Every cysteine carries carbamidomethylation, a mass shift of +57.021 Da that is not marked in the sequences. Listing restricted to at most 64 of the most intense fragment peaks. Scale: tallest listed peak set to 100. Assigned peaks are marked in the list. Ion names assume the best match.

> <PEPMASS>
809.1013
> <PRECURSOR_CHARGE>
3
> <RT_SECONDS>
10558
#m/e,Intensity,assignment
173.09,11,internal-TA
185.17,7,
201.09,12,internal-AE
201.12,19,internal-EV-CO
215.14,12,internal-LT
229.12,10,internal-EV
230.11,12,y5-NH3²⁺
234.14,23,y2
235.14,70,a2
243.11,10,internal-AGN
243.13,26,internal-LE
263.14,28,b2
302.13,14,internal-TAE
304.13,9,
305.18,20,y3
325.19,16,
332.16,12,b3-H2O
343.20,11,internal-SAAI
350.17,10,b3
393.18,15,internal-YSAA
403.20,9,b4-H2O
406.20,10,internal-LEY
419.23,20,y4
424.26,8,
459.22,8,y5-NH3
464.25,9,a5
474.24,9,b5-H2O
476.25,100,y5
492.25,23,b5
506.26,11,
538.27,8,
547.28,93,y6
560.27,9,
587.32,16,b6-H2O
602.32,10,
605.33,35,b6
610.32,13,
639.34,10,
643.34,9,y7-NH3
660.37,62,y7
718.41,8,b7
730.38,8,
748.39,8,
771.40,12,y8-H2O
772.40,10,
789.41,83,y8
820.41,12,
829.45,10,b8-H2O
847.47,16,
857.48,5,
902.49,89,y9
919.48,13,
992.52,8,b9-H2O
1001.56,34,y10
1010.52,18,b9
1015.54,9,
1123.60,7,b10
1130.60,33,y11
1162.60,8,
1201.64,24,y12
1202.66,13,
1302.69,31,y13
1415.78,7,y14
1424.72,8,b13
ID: VYSAAILEYLTAEVLELAGNASK, 0.99
PTMs: none | Error: +1.3 ppm | Cleavages seen: 18 of 22 | Precursor neutral mass: 2424.282 Da | Residues the ladder does not order: V1-Y2, E8-Y9, S22-K23

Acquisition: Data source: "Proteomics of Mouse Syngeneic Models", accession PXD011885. Sample from Mus musculus. The sample: strain: LLCsr; tumor type: lung cancer; extract: membrane-enriched fraction. Proteins were cut into peptides with trypsin. Instrument used: Q Exactive. Fragmentation used: HCD.